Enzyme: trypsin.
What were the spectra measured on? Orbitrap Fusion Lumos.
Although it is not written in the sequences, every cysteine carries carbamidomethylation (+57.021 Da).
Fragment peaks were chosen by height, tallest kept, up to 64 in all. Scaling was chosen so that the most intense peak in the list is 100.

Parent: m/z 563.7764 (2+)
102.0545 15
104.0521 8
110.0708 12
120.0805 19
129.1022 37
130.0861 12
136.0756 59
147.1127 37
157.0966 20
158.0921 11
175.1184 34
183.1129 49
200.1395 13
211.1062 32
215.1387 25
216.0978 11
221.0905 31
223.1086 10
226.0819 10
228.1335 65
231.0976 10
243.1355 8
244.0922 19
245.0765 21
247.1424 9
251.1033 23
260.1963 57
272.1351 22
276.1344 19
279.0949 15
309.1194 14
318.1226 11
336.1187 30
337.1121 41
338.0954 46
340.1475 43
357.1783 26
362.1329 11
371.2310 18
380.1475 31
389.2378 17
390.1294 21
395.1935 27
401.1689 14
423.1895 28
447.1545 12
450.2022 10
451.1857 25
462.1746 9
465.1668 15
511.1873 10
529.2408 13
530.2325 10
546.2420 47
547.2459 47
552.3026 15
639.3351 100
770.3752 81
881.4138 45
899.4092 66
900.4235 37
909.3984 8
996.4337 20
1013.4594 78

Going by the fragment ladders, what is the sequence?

With m/z 563.7764 and charge 2+, the precursor has a neutral mass of 1125.538 Da.

y ladder from the C-terminus, baseline water + proton = 19.018:
y1 147.1127: +128.0949 = K
y2 260.1963: +113.0836 = L/I
y3 389.2378: +129.0415 = E
y4 552.3026: +163.0648 = Y
y5 639.3351: +87.0325 = S
y6 770.3752: +131.0401 = M
y7 899.4092: +129.0340 = E
y8 1013.4594: +114.0502 = N
Gap from the last y ion to MH+: 113.09 = L/I

b series, read from the N-terminus, starting from a proton (1.007):
b2 228.1335: +227.1262 = maybe A + R, or L/I + N, or Q + V; order not shown
b3 357.1783: +129.0448 = E

Record: peptide LNEMSYELK, matched; mass 1125.538 Da, calculated. Caveat: nothing in these steps tells L from I.

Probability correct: 99%
Explained peaks: [(102.0545, "Imm-E"), (104.0521, "Imm-M"), (129.1022, "y1-H2O"), (130.0861, "y1-NH3"), (136.0756, "Imm-Y"), (147.1127, "y1"), (200.1395, "a2"), (211.1062, "b2-NH3"), (215.1387, "int. EL-CO"), (216.0978, "int. NE-CO"), (223.1086, "int. SY-CO"), (226.0819, "int. NE-H2O"), (228.1335, "b2"), (243.1355, "int. EL"), (244.0922, "int. NE"), (251.1033, "int. SY"), (260.1963, "y2"), (340.1475, "b3-NH3"), (357.1783, "b3"), (362.1329, "int. SYE-H2O"), (371.2310, "y3-H2O"), (380.1475, "int. SYE"), (389.2378, "y3"), (511.1873, "int. EMSY"), (552.3026, "y4"), (639.3351, "y5"), (770.3752, "y6"), (881.4138, "y7-H2O"), (899.4092, "y7"), (996.4337, "y8-NH3"), (1013.4594, "y8")]